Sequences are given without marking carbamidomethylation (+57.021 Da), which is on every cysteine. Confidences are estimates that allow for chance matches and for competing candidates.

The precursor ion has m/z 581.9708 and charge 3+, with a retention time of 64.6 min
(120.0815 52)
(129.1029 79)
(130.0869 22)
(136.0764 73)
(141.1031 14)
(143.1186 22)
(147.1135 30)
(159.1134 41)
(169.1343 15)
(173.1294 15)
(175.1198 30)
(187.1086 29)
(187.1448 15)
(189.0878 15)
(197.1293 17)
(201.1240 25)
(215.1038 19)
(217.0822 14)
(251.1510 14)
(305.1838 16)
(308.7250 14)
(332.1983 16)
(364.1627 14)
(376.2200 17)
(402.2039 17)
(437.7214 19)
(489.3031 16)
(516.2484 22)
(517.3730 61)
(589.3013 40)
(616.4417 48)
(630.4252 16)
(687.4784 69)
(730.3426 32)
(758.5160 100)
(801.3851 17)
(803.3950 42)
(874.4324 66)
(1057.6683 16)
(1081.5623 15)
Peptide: VSPEHLSYDNLLASAK
Probability: 90%
Modifications: none
Chemical formula: C77H122N20O26
Bonds covered: 6 of 15
Order taken from the database: V1-S2, P3-L6, S7-L11, S14-A15
Matched peaks:
129.1029 y1-H2O
130.0869 y1-NH3
136.0764 immonium Y
147.1135 y1
159.1134 a2
187.1086 b2
201.1240 y2-NH3
305.1838 y3
364.1627 internal PEH
376.2200 y4
489.3031 y5
1081.5623 y10

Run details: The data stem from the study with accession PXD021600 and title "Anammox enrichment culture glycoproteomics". Species listed for the study: Candidatus Kuenenia stuttgartensis and Candidatus Brocadia sapporoensis. Sample details: material: enrichment culture biomass. Digestion enzyme: trypsin. Spectra from Q Exactive, fragmentation method HCD.